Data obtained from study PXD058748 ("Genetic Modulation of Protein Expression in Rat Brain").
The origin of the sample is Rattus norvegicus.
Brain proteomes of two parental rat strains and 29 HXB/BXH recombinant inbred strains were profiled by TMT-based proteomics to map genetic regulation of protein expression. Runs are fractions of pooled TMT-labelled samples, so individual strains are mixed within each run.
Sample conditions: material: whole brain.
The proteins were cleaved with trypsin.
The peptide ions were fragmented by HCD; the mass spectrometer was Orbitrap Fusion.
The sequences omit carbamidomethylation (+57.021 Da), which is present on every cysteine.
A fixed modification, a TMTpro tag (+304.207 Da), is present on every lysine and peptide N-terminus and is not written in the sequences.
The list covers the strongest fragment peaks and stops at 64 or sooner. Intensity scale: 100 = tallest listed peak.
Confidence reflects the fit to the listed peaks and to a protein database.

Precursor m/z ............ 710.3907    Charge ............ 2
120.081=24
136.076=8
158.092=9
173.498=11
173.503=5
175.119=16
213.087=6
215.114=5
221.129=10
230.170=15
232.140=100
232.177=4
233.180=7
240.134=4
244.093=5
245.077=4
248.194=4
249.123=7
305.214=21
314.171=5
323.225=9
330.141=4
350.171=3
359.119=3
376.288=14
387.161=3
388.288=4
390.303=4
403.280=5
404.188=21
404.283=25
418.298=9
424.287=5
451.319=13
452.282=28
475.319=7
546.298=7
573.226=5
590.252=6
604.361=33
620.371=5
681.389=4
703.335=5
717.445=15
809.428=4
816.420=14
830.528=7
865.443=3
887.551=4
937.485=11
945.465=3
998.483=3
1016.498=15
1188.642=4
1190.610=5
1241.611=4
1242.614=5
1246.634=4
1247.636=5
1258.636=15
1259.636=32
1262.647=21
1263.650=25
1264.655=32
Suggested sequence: VAELLGEGDGR
Posterior probability: 0.99
Modifications: only the fixed ones
Chemical formula: C54[13C]7H103N15[15N]2O21
Theoretical neutral mass: 1418.7690 Da
Precursor mass error: -1.5 ppm
Matched intensity: 49%
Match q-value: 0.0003
Protein: Kinesin light chain 4 (Klc4, Q5PQM2)
Location: 506-516
Order not shown by the fragments: G8-D9
Assignments: 175.12 is y1 | 232.14 is y2 | 404.19 is y4 | 590.25 is y6 | 703.34 is y7 | 816.42 is y8 | 945.47 is y9 | 1016.50 is y10 | 404.28 is b1 | 475.32 is b2 | 604.36 is b3 | 717.45 is b4 | 830.53 is b5 | 887.55 is b6 | 1188.64 is b9 | 158.09 is y1-17 | 215.11 is y2-17 | 330.14 is y3-17 | 387.16 is y4-17 | 573.23 is y6-17 | 998.48 is y10-18 | 376.29 is a1 | 244.09 is int. GEG | 314.17 is int. AEL | 359.12 is int. GEGD | 305.21 is intact tag